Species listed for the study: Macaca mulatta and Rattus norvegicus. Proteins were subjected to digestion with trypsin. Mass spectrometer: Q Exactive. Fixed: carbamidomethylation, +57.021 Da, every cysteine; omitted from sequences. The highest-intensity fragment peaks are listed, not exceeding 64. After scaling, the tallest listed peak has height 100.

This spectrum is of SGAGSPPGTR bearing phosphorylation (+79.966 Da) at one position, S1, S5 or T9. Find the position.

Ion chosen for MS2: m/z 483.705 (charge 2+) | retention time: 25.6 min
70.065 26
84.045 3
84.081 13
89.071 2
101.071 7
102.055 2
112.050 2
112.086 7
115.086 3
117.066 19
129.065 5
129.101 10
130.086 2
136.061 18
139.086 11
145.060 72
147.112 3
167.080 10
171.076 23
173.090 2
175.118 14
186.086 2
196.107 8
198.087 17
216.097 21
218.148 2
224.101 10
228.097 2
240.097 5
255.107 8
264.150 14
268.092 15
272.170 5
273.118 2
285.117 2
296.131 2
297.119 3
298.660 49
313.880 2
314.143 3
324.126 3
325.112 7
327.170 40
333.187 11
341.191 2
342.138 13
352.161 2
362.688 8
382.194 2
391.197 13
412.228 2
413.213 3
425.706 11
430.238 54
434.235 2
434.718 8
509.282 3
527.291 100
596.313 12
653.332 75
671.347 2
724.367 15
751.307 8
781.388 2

The ion evidence from b2 at 145.060, b3 at 216.097 and y7 at 751.307 matches a modified S5 and not a modification on S1. With the modification on S5 there is a fit to y5++ at 264.150, y4 at 430.238 and y5 at 527.291; with it on T9 there is not. The modified residue is S5: SGAGS(+79.97)PPGTR.

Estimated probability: 99%
Assigned peaks: 70.065 is Imm-P | 101.071 is int. GA-CO | 112.086 is Imm-R-NH3 | 117.066 is a2 | 129.065 is int. GA | 145.060 is b2 | 175.118 is y1 | 186.086 is int. GAG | 198.087 is b3-H2O | 216.097 is b3 | 255.107 is b4-H2O | 264.150 is y5++ | 273.118 is b4 | 298.660 is y6-H3PO4++ | 327.170 is y7-H3PO4++ | 333.187 is y3 | 342.138 is b5-H3PO4 | 362.688 is y8-H3PO4++ | 391.197 is y9-H3PO4++ | 412.228 is y4-H2O | 413.213 is y4-NH3 | 430.238 is y4 | 434.718 is p-H3PO4++ | 509.282 is y5-H2O | 527.291 is y5 | 596.313 is y6-H3PO4 | 653.332 is y7-H3PO4 | 724.367 is y8-H3PO4 | 751.307 is y7 | 781.388 is y9-H3PO4